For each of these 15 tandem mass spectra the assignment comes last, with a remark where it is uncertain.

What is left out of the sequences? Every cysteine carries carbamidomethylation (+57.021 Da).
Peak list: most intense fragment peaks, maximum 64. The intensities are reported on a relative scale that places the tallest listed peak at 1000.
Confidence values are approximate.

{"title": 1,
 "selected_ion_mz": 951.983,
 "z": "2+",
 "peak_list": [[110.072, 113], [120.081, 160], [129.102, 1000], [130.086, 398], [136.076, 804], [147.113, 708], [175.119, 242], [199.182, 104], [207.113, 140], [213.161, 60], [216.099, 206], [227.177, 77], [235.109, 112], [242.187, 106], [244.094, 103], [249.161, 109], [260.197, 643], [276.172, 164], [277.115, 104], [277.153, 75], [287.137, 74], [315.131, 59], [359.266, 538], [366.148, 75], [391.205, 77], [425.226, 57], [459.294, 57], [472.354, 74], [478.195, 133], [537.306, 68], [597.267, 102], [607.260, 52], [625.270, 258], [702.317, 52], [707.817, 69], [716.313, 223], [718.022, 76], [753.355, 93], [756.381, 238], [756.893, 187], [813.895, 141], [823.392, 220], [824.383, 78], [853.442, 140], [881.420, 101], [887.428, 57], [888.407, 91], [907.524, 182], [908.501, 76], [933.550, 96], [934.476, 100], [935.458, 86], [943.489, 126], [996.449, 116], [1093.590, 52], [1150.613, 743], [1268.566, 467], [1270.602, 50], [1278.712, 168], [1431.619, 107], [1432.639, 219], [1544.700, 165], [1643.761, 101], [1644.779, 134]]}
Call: YAGGEFKGADGTNYIVLK
Est. probability: 99%
Other candidates: nothing close
Chemical formula: C87H131N21O27
Matched peaks:
- 147.113: y1
- 260.197: y2
- 359.266: y3
- 472.354: y4
- 907.524: y8
- 1093.590: y10
- 1150.613: y11
- 1278.712: y12
- 235.109: b2
- 478.195: b5
- 625.270: b6
- 753.355: b7
- 881.420: b9
- 996.449: b10
- 1268.566: b13
- 1431.619: b14
- 716.313: b14(2+)
- 1544.700: b15
- 1643.761: b16
- 129.102: y1-H2O
- 130.086: y1-NH3
- 242.187: y2-H2O
- 607.260: b6-H2O
- 207.113: a2
- 597.267: a6
- 943.489: precursor-NH3(2+)
- 213.161: internal-IV
- 216.099: internal-TN
- 244.094: internal-GGE
- 249.161: internal-YI-CO
- 276.172: internal-FK
- 277.153: internal-YI
- 315.131: internal-AGGE
- 120.081: F immonium
- 136.076: Y immonium

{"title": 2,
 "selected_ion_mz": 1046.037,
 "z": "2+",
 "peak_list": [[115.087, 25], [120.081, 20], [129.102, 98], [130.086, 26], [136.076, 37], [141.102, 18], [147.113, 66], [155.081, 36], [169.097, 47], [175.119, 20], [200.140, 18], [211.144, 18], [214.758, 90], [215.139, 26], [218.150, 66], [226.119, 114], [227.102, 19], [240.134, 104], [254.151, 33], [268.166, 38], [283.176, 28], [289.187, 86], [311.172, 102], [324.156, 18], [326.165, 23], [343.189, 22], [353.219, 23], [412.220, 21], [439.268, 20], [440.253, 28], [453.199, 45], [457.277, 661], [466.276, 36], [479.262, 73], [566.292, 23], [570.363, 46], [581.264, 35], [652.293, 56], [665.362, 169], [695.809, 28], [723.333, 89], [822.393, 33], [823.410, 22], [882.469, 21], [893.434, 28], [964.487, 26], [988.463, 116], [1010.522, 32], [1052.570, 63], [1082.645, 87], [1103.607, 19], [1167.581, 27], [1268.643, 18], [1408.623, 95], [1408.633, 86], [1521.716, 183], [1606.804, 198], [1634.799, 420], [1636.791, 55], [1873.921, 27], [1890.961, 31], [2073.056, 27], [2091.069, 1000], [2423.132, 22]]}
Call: WRFPTANDFGSEIIPAAAK
Est. probability: 90%
Other candidates: nothing close
Chemical formula: C97H143N25O27
Matched peaks:
- 147.113: y1
- 218.150: y2
- 289.187: y3
- 457.277: y5
- 570.363: y6
- 1103.607: y11
- 343.189: b2
- 988.463: b8
- 1408.633: b12
- 1521.716: b13
- 1634.799: b14
- 1873.921: b17
- 129.102: y1-H2O
- 130.086: y1-NH3
- 200.140: y2-H2O
- 440.253: y5-NH3
- 326.165: b2-NH3
- 695.809: b12-H2O(2+)
- 893.434: b16-NH3(2+)
- 1606.804: a14
- 2091.069: precursor
- 240.134: internal-PAA
- 311.172: internal-PAAA
- 353.219: internal-IPAA
- 120.081: F immonium

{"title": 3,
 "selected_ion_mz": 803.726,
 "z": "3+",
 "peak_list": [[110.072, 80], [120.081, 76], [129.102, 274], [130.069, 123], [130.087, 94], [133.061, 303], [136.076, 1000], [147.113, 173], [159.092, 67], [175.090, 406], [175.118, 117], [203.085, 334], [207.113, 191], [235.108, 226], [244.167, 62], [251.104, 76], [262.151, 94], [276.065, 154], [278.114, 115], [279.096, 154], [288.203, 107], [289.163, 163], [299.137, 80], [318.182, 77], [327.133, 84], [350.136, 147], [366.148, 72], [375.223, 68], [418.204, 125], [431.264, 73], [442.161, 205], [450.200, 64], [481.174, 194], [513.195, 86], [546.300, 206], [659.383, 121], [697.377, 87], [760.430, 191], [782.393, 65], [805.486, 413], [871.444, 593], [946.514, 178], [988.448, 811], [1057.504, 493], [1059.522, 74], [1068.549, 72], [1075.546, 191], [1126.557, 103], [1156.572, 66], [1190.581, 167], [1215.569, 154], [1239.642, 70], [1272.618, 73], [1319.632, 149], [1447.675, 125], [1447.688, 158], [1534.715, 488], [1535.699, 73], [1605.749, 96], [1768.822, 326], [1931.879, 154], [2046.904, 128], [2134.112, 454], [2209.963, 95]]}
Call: DCPGTHEFLLLDEGKWQHVK
Est. probability: 90%
Other candidates: nothing close
Chemical formula: C108H161N29O32S
Matched peaks:
- 147.113: y1
- 697.377: y5
- 1126.557: y9
- 1239.642: y10
- 2134.112: y18
- 276.065: b2
- 129.102: y1-H2O
- 130.087: y1-NH3
- 110.072: H immonium
- 120.081: F immonium
- 159.092: W immonium

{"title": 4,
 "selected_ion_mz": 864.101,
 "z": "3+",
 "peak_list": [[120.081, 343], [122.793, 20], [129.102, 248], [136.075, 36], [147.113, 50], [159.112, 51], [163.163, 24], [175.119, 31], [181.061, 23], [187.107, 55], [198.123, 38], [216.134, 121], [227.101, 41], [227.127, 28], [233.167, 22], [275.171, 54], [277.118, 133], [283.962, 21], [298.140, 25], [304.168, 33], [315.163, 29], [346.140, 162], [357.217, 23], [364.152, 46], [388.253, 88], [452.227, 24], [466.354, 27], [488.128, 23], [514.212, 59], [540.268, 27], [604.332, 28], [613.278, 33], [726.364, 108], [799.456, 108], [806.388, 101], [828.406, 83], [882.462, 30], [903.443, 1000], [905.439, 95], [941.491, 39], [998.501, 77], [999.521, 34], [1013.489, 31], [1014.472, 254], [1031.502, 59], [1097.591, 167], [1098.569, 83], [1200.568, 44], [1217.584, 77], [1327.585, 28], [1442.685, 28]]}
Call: SKPETGEVIGVFESVQPSDTDLGAK
Est. probability: 99%
Other candidates: nothing close
Chemical formula: C112H180N28O42
Matched peaks:
- 147.113: y1
- 275.171: y3
- 388.253: y4
- 604.332: y6
- 806.388: y8
- 903.443: y9
- 452.227: y9(2+)
- 1031.502: y10
- 1217.584: y12
- 216.134: b2
- 828.406: b8
- 941.491: b9
- 998.501: b10
- 1097.591: b11
- 129.102: y1-H2O
- 1013.489: y10-H2O
- 1014.472: y10-NH3
- 1200.568: y12-NH3
- 198.123: b2-H2O
- 159.112: internal-SV-CO
- 187.107: internal-SV
- 227.101: internal-PE
- 277.118: internal-FE
- 304.168: internal-GVF
- 346.140: internal-FES-H2O
- 364.152: internal-FES
- 514.212: internal-PETGE
- 120.081: F immonium

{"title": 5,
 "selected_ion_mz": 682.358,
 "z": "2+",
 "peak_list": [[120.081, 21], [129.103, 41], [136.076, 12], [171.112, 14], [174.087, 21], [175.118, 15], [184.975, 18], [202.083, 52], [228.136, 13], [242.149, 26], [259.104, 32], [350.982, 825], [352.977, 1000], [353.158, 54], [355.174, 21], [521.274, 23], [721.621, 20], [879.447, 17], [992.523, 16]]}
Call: NSGLLNMINLM[+15.9949]K
Est. probability: 80%
Other candidates: NSGLLNM[+15.9949]INLMK (5%)
Matched peaks, assuming the first:
- 521.274: y4
- 879.447: y7
- 992.523: y8
- 202.083: b2
- 259.104: b3
- 129.103: y1-H2O
- 174.087: a2

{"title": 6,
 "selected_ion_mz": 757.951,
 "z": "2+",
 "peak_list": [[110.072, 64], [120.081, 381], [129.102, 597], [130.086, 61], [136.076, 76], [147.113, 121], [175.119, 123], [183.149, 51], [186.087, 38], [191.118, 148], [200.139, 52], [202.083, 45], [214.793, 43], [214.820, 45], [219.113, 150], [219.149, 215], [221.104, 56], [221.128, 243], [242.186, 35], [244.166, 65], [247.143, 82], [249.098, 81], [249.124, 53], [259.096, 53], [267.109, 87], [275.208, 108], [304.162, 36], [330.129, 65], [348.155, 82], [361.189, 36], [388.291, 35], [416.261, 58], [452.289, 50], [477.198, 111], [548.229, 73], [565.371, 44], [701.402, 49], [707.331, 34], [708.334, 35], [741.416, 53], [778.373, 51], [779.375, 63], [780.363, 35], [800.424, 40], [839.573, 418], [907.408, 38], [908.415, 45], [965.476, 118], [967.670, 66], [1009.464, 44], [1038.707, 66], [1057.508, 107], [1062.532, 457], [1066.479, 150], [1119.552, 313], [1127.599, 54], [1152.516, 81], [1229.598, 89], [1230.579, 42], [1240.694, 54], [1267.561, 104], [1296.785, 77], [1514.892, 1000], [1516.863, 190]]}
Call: AFEEAKPVIAALKK
Est. probability: 99%
Other candidates: nothing close
Chemical formula: C71H119N17O19
Matched peaks:
- 147.113: y1
- 275.208: y2
- 388.291: y3
- 839.573: y8
- 967.670: y9
- 1038.707: y10
- 1296.785: y12
- 219.113: b2
- 348.155: b3
- 477.198: b4
- 548.229: b5
- 1127.599: b11
- 1240.694: b12
- 129.102: y1-H2O
- 130.086: y1-NH3
- 191.118: a2
- 1514.892: precursor
- 330.129: internal-EEA
- 452.289: internal-PVIAA
- 565.371: internal-PVIAAL
- 120.081: F immonium

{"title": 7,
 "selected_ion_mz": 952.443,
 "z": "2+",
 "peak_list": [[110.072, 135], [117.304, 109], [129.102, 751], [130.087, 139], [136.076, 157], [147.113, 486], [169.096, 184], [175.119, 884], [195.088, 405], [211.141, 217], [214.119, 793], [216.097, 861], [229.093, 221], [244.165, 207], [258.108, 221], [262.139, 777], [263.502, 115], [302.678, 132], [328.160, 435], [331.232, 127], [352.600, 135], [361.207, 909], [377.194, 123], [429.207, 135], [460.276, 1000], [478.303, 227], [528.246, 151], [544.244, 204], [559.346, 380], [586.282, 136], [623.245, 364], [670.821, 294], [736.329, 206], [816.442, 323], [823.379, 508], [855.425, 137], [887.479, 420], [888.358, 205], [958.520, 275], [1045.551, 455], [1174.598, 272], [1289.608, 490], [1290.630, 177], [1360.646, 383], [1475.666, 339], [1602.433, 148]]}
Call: VNNTDADESAAEQVVVDK
Est. probability: 99%
Other candidates: nothing close
Chemical formula: C77H126N22O34
Matched peaks:
- 147.113: y1
- 262.139: y2
- 361.207: y3
- 460.276: y4
- 559.346: y5
- 816.442: y7
- 887.479: y8
- 958.520: y9
- 1045.551: y10
- 1174.598: y11
- 1289.608: y12
- 1360.646: y13
- 1475.666: y14
- 214.119: b2
- 328.160: b3
- 429.207: b4
- 544.244: b5
- 129.102: y1-H2O
- 130.087: y1-NH3
- 216.097: internal-NT
- 229.093: internal-NN
- 258.108: internal-EQ

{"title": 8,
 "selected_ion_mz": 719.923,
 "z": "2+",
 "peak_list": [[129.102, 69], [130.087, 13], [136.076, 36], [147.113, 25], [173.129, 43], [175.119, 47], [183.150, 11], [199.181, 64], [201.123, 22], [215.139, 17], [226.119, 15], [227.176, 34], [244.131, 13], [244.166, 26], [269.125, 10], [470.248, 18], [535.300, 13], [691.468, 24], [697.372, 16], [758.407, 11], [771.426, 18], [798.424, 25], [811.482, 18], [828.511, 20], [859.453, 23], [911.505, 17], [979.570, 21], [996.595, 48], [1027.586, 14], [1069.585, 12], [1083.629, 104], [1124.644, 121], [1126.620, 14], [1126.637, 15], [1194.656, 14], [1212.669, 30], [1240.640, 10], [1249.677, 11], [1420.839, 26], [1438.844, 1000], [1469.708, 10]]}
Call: LIESPAPSIISRR
Est. probability: 90%
Other candidates: nothing close
Chemical formula: C63H111N19O19
Matched peaks:
- 175.119: y1
- 828.511: y7
- 996.595: y9
- 1083.629: y10
- 1212.669: y11
- 227.176: b2
- 811.482: y7-NH3
- 979.570: y9-NH3
- 1194.656: y11-H2O
- 199.181: a2
- 1438.844: precursor

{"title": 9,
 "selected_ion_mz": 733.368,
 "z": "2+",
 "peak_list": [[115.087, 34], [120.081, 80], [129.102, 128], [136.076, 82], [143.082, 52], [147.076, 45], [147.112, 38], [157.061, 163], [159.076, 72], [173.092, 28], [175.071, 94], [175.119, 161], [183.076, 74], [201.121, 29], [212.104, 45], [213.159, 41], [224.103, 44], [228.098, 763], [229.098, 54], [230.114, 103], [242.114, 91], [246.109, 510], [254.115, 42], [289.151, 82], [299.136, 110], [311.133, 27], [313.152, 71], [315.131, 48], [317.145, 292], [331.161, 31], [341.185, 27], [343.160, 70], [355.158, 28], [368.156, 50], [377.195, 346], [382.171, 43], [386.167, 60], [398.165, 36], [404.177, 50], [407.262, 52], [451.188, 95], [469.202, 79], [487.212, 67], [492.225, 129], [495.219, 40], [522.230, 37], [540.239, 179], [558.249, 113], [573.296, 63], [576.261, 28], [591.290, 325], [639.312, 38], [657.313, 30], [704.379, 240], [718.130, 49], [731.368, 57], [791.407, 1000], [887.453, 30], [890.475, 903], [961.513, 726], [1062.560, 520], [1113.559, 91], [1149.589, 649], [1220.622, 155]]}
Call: SSAASTAVSIVDAMR
Est. probability: 99%
Other candidates: nothing close
Chemical formula: C59H104N18O23S
Matched peaks:
- 175.119: y1
- 377.195: y3
- 492.225: y4
- 591.290: y5
- 704.379: y6
- 791.407: y7
- 890.475: y8
- 961.513: y9
- 1062.560: y10
- 1149.589: y11
- 1220.622: y12
- 175.071: b2
- 246.109: b3
- 317.145: b4
- 404.177: b5
- 576.261: b7
- 157.061: b2-H2O
- 228.098: b3-H2O
- 299.136: b4-H2O
- 386.167: b5-H2O
- 487.212: b6-H2O
- 558.249: b7-H2O
- 657.313: b8-H2O
- 147.076: a2
- 289.151: a4
- 115.087: internal-AA-CO
- 143.082: internal-AA
- 159.076: internal-SA
- 173.092: internal-TA
- 201.121: internal-SI
- 212.104: internal-SAA-H2O
- 213.159: internal-IV
- 230.114: internal-SAA
- 331.161: internal-AAST
- 229.098: b3-H2O 13C

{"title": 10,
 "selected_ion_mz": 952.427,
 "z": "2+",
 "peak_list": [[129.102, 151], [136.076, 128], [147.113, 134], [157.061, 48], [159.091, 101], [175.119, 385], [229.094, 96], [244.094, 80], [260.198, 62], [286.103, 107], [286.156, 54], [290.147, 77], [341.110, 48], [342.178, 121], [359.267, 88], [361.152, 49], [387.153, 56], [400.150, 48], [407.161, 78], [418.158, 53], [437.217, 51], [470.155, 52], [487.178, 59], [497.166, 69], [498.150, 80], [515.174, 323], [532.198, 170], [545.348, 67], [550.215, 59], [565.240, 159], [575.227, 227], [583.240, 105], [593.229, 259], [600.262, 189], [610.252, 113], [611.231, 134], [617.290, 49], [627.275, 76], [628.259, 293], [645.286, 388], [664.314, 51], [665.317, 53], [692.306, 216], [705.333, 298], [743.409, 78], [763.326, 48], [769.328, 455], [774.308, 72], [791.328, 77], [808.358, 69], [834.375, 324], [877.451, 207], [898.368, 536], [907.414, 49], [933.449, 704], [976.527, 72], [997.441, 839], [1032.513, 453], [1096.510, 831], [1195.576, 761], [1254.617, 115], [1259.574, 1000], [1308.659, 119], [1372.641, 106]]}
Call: SSENNLYVVEGM[+15.9949]QFDR
Est. probability: 99%
Other candidates: nothing close
Chemical formula: C80H122N22O30S
Matched peaks:
- 175.119: y1
- 290.147: y2
- 437.217: y3
- 769.328: y6
- 898.368: y7
- 997.441: y8
- 1096.510: y9
- 1259.574: y10
- 1372.641: y11
- 418.158: b4
- 532.198: b5
- 645.286: b6
- 808.358: b7
- 907.414: b8
- 705.333: y6-CH4SO
- 834.375: y7-CH4SO
- 933.449: y8-CH4SO
- 1032.513: y9-CH4SO
- 1195.576: y10-CH4SO
- 1308.659: y11-CH4SO
- 157.061: b2-H2O
- 286.103: b3-H2O
- 400.150: b4-H2O
- 515.174: b5-NH3
- 627.275: b6-H2O
- 628.259: b6-NH3
- 791.328: b7-NH3
- 617.290: a6
- 229.094: internal-NN
- 244.094: internal-EN
- 342.178: internal-NNL
- 136.076: Y immonium

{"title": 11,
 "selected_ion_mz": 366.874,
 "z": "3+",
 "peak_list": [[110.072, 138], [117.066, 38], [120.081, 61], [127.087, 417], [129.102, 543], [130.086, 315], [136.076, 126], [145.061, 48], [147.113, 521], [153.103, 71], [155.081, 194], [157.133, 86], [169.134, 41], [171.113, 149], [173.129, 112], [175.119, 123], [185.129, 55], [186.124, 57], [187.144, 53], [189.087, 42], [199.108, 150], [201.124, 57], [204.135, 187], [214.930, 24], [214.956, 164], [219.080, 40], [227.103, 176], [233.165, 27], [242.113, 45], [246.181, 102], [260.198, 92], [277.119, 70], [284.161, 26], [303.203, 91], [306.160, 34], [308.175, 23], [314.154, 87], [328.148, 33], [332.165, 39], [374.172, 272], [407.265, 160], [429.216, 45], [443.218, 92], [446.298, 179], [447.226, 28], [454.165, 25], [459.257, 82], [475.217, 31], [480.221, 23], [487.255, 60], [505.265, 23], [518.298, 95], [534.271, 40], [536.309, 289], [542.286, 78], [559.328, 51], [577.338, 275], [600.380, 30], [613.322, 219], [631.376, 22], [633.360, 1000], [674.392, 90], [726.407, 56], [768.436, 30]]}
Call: LASTIAVHMR
Est. probability: 90%
Other candidates: nothing close
Chemical formula: C47H83N15O13S
Matched peaks:
- 175.119: y1
- 306.160: y2
- 443.218: y3
- 542.286: y4
- 613.322: y5
- 726.407: y6
- 185.129: b2
- 157.133: a2
- 110.072: H immonium

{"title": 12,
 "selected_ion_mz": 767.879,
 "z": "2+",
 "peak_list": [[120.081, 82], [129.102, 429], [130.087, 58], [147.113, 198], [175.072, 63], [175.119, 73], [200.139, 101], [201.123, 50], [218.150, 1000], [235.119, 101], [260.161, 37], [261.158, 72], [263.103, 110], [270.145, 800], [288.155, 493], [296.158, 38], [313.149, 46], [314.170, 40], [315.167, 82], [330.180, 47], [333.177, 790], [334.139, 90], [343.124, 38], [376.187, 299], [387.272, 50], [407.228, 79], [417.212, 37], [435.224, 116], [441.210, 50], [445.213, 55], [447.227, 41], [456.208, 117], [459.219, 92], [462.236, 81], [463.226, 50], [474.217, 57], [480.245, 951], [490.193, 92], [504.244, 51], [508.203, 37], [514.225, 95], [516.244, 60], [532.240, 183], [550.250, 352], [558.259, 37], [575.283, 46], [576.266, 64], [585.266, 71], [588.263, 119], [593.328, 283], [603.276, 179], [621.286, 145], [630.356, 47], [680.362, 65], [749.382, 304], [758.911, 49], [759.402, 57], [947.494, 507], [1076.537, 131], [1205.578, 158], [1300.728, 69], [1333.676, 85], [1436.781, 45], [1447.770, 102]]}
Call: NSKEEPGYGADVLR
Est. probability: 90%
Other candidates: nothing close
Chemical formula: C65H103N19O24
Matched peaks:
- 175.119: y1
- 387.272: y3
- 630.356: y6
- 947.494: y9
- 1076.537: y10
- 1205.578: y11
- 1333.676: y12
- 330.180: b3
- 459.219: b4
- 588.263: b5
- 417.212: y8-NH3(2+)
- 313.149: b3-NH3
- 441.210: b4-H2O

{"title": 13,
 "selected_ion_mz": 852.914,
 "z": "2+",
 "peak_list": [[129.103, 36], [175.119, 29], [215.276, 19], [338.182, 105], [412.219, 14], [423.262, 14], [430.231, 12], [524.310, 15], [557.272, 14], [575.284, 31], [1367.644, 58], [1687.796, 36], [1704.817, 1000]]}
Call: [-17.0265]-QAKEEAEREIAEYR
Est. probability: 60%
Other candidates: nothing close
Matched peaks:
- 175.119: y1
- 338.182: y2
- 1367.644: b12
- 575.284: b10-H2O(2+)
- 1704.817: precursor

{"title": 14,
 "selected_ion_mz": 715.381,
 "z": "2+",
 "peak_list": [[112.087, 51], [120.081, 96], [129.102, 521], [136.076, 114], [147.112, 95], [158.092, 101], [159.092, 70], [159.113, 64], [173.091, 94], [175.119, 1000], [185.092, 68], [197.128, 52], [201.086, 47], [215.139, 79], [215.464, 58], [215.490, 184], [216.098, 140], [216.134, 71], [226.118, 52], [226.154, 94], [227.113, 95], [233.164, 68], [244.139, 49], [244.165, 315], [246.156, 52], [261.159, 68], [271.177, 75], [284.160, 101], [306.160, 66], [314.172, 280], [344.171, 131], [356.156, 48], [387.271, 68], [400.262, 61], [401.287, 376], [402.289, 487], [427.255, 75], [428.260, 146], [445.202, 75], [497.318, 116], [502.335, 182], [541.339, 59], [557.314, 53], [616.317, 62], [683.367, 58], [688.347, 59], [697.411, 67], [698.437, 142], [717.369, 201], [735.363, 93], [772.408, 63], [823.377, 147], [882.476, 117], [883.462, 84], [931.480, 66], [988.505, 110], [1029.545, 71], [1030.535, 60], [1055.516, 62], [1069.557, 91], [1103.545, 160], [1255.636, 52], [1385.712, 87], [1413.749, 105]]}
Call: SREATIQSPVWR
Est. probability: 90%
Other candidates: nothing close
Chemical formula: C62H100N20O19
Matched peaks:
- 175.119: y1
- 557.314: y4
- 772.408: y6
- 244.139: b2
- 1069.557: b10
- 1255.636: b11
- 158.092: y1-NH3
- 344.171: y2-NH3
- 227.113: b2-NH3
- 356.156: b3-NH3
- 284.160: internal-SPV
- 112.087: R-NH3 immonium
- 159.092: W immonium

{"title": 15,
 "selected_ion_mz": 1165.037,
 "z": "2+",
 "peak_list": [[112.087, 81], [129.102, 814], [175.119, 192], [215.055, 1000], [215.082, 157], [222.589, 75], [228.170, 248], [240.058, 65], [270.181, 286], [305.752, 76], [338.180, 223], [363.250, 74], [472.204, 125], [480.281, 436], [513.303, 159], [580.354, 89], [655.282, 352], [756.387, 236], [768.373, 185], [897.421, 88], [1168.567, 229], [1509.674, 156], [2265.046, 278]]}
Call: GLVKDGADM[+15.9949]EEGTLEIGMEYR
Est. probability: 90%
Other candidates: nothing close
Chemical formula: C97H157N25O37S2
Matched peaks:
- 175.119: y1
- 338.180: y2
- 655.282: y5
- 768.373: y6
- 897.421: y7
- 1168.567: y10
- 270.181: b3
- 513.303: b5
- 756.387: b8
- 112.087: R-NH3 immonium

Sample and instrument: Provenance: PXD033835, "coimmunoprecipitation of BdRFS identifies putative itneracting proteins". The sample is from Brachypodium distachyon. Proteins were proteolysed with trypsin. Mass spectrometer used: Q Exactive HF. Processing: isotope clusters collapsed and converted to charge 1; other peaks left as measured.